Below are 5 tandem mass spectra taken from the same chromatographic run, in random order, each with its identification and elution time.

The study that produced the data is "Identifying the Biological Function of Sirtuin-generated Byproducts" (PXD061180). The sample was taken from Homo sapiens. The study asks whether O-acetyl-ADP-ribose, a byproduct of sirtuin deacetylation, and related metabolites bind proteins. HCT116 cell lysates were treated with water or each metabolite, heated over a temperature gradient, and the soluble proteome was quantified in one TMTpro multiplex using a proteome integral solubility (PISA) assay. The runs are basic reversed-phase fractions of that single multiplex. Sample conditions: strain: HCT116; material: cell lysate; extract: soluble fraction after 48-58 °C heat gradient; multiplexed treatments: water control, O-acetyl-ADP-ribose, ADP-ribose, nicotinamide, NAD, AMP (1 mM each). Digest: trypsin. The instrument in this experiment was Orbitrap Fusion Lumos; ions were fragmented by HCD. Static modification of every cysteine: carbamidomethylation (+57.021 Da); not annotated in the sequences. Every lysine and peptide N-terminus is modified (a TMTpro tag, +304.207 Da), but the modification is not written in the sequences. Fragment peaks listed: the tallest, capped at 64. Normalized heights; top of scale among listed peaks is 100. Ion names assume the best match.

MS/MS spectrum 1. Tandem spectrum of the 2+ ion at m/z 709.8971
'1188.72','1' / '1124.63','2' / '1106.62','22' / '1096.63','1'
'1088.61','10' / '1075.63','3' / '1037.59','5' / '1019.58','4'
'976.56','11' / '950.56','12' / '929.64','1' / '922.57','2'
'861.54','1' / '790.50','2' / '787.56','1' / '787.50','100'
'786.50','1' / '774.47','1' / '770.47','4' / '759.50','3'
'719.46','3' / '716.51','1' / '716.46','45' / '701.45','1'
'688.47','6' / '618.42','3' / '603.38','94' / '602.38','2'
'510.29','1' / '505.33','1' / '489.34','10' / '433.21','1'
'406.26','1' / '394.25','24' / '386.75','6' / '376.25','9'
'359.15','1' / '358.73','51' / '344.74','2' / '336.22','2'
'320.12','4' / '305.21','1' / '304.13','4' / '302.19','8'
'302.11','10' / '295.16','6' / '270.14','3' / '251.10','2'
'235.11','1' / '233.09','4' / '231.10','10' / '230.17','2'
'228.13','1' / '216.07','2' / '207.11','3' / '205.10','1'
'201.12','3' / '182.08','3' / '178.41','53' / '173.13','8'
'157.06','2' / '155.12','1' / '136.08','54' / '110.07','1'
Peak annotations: 787.50 [b5] | 603.38 [b3] | 136.08 [imm. Y] | 716.46 [b4] | 1106.62 [b8-H2O] | 950.56 [b6] | 489.34 [b2] | 376.25 [b1] | 173.13 [int(SI-CO)] | 295.16 [y2] | 688.47 [a4] | 1037.59 [b7] | 233.09 [int(YS-H2O)] | 1019.58 [b7-H2O] | 770.47 [b5-NH3] | 207.11 [int(AY-CO)] | 759.50 [a5] | 201.12 [int(SI)] | 182.08 [y1] | 922.57 [a6] | 251.10 [int(YS)] | 1124.63 [b8] | 305.21 [whole tag] | 1096.63 [a8] | 235.11 [int(AY)] | 228.13 [int(LN)]
Match: ALNLAYSSIY 0.99
Elution time: 74.8 minutes

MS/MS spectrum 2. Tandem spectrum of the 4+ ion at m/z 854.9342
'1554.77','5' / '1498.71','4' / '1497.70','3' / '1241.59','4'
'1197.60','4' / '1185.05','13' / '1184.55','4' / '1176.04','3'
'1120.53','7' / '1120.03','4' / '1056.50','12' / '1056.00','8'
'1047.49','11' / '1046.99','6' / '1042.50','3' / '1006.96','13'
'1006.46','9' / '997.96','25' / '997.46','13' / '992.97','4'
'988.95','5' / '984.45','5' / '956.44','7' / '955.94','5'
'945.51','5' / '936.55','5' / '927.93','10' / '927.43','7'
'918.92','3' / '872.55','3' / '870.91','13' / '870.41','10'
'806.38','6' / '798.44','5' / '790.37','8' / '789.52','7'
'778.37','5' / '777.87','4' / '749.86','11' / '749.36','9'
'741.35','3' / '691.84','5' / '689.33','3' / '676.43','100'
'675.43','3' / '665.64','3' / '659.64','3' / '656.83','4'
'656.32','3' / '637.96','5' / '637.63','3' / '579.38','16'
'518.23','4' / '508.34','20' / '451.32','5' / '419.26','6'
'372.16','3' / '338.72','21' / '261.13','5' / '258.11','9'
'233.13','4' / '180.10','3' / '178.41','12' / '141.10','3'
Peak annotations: 676.43 [y4] | 997.96 [b18-NH3 2+] | 338.72 [y4 2+] | 508.34 [y2] | 579.38 [y3] | 1006.96 [b18 2+ isotope] | 870.91 [b15 2+ isotope] | 997.46 [b18-H2O 2+] | 1056.50 [b19 2+ isotope] | 1047.49 [b19-NH3 2+] | 749.86 [b12 2+ isotope] | 870.41 [b15 2+] | 927.93 [b16 2+ isotope] | 749.36 [b12 2+] | 258.11 [int(QE)] | 1006.46 [b18 2+] | 1056.00 [b19 2+] | 1120.53 [b20 2+ isotope] | 789.52 [y5] | 956.44 [b17 2+ isotope] | 927.43 [b16 2+] | 419.26 [b2] | 806.38 [b14 2+] | 1046.99 [b19-H2O 2+] | 451.32 [y1] | 691.84 [b11 2+] | 798.44 [b6] | 945.51 [b7] | 778.37 [b13 2+ isotope] | 936.55 [y6] | 955.94 [b17 2+] | 261.13 [int(IM(+15.99))] | 777.87 [b13 2+] | 233.13 [int(IM(+15.99)-CO)] | 1184.55 [b21 2+] | 656.83 [b10 2+ isotope] | 1120.03 [b20 2+] | 1498.71 [b12 isotope] | 1197.60 [b9] | 518.23 [int(QEIM(+15.99))] | 872.55 [y6-CH4SO] | 656.32 [b10 2+] | 1176.04 [b21-NH3 2+] | 1497.70 [b12] | 918.92 [b16-NH3 2+]
Match: GGPPGQFHDNAN(+0.98)GGQNGTVQEIM(+15.99)IPAGK 0.98
Elution time: 39.5 minutes

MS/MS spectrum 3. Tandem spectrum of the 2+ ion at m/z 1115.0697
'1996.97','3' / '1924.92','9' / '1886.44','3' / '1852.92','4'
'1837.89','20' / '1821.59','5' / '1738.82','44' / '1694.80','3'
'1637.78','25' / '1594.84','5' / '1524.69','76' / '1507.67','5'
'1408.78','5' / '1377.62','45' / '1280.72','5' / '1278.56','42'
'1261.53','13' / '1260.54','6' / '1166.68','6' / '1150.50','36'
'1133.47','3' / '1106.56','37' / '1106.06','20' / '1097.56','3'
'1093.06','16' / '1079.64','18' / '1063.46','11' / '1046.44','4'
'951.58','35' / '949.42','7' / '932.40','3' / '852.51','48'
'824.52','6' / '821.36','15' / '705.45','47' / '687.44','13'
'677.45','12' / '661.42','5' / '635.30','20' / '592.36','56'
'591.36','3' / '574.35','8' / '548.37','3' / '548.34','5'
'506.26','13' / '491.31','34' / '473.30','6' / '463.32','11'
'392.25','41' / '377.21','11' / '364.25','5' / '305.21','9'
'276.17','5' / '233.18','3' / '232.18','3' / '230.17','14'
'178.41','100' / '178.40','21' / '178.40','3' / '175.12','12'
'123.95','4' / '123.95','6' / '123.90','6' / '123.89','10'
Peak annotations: 1524.69 [y13] | 592.36 [b3] | 852.51 [b5] | 705.45 [b4] | 1377.62 [y12] | 1738.82 [y15] | 1278.56 [y11] | 392.25 [b1] | 1106.56 [precursor-NH3 2+] | 1150.50 [y10] | 951.58 [b6] | 491.31 [b2] | 1637.78 [y14] | 1106.06 [precursor-H2O 2+] | 635.30 [y5] | 1837.89 [y16] | 1079.64 [b7] | 821.36 [y7] | 1261.53 [y11-NH3] | 506.26 [y4] | 687.44 [b4-H2O] | 175.12 [y1] | 677.45 [a4] | 1063.46 [y9] | 463.32 [a2] | 377.21 [y3] | 305.21 [whole tag] | 574.35 [b3-H2O] | 949.42 [y8] | 1166.68 [b8] | 1260.54 [y11-H2O] | 473.30 [b2-H2O] | 824.52 [a5] | 1594.84 [b12] | 1280.72 [b9] | 1408.78 [b10] | 364.25 [a1] | 276.17 [y2] | 1507.67 [y13-NH3] | 1046.44 [y9-NH3] | 1852.92 [b14] | 932.40 [y8-NH3] | 1133.47 [y10-NH3]
Match: SVTIFVQSNQGEEETTR 0.99
Elution time: 38.1 minutes

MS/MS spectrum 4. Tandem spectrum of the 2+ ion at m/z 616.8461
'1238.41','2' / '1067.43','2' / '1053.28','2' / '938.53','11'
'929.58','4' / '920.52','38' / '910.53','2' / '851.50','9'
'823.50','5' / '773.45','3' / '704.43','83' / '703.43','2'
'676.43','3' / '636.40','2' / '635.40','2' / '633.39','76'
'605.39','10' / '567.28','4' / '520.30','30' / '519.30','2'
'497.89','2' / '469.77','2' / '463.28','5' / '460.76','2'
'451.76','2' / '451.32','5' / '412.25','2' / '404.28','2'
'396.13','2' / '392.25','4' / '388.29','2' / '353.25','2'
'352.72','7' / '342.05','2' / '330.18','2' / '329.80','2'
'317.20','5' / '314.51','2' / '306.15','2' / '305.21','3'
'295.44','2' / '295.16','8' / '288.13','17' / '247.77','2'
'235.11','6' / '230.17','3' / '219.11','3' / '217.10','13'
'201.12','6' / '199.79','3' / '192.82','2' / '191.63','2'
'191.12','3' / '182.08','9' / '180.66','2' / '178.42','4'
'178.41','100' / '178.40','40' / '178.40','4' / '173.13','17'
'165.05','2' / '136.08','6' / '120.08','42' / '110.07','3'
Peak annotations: 704.43 [b5] | 633.39 [b4] | 120.08 [imm. F] | 920.52 [b7-H2O] | 520.30 [b3] | 173.13 [int(SL-CO)] | 288.13 [int(AFS-H2O)] | 217.10 [int(FS-H2O)] | 938.53 [b7] | 605.39 [a4] | 182.08 [y1] | 851.50 [b6] | 295.16 [y2] | 235.11 [int(FS)] | 201.12 [int(SL)] | 136.08 [imm. Y] | 823.50 [a6] | 463.28 [b2] | 392.25 [b1] | 305.21 [whole tag] | 676.43 [a5] | 219.11 [int(AF)] | 191.12 [int(AF-CO)] | 910.53 [a7] | 306.15 [int(AFS)]
Match: SAGLAFSLY 0.99
Elution time: 79.2 minutes

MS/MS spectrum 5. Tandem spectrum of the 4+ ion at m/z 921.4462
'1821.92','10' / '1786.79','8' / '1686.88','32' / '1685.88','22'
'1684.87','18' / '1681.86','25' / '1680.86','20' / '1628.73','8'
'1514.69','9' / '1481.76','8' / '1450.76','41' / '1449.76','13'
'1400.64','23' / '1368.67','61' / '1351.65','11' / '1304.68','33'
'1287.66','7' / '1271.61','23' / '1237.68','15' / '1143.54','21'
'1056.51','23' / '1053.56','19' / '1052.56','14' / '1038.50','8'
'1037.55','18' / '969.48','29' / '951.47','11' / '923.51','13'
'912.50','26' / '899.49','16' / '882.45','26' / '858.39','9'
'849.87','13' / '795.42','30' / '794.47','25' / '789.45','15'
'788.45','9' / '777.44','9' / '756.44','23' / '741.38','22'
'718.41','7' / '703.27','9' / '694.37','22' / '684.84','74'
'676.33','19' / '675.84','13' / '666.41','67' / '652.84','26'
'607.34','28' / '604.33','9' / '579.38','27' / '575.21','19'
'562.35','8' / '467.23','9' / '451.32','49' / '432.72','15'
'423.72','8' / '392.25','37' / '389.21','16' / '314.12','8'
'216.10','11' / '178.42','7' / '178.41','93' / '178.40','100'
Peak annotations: 684.84 [y9 2+] | 666.41 [y3] | 1368.67 [y9] | 451.32 [y1] | 392.25 [b1] | 1304.68 [y9-CH4SO] | 795.42 [b5] | 969.48 [b7] | 607.34 [b3] | 579.38 [y2] | 652.84 [y9-CH4SO 2+] | 882.45 [b6] | 1681.86 [y12] | 794.47 [y4] | 1056.51 [b8] | 1400.64 [b11] | 1271.61 [b10] | 694.37 [b4] | 741.38 [y10 2+] | 1143.54 [b9] | 575.21 [int(PSM(+15.99)NE)] | 676.33 [y9-NH3 2+] | 1037.55 [y6] | 675.84 [y9-H2O 2+] | 923.51 [y5] | 1351.65 [y9-NH3] | 951.47 [b7-H2O] | 216.10 [int(SQ)] | 703.27 [int(PSM(+15.99)NEQ)] | 777.44 [y4-NH3] | 1514.69 [b12] | 562.35 [y2-NH3] | 1628.73 [b13] | 1038.50 [b8-H2O] | 1786.79 [b15] | 1481.76 [y10]
Match: SSQSTSSSSQENNSAQSSLLPSM(+15.99)NEQSQK 0.90; alternatively SSQSTSSSSQENNSAQSSLLP(+15.99)SMNEQSQK 0.05
Too few site-determining ions to place the modification firmly.
Elution time: 19.1 minutes